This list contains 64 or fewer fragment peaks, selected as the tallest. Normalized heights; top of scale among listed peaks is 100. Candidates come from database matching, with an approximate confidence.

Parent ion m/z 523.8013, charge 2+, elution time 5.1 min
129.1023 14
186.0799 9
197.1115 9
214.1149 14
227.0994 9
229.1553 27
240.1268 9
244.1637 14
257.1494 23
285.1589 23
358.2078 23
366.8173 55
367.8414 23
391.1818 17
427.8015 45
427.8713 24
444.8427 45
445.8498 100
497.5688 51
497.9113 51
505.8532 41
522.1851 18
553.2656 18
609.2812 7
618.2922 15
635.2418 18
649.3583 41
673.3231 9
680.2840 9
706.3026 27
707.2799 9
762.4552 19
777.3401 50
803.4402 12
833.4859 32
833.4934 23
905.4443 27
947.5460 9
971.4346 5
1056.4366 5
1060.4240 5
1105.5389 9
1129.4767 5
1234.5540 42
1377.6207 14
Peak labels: y2+ +PK 244.1637; y3+ +N 358.2078; y5+ +YK 649.3583; y6+ +L 762.4552; y7+ +A 833.4859; y8+ +N 947.5460; b2+ +VN 214.1149; b3+ +A 285.1589; b7+ 803.4402; y1-H2O+ 129.1023
Sequences that fit:
#1 VNALYKNPK 99%
Modifications: none; Monoisotopic mass: 1045.5920 Da; Mass error: -3.8 ppm; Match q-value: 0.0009; Residues the ladder does not order: Y5-K6, P8-K9

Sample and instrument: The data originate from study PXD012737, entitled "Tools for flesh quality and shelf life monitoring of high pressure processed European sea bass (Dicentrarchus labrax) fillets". In terms of species, the sample is from Dicentrarchus labrax. Cleaved with trypsin. The experiment used TripleTOF 5600 as its mass spectrometer.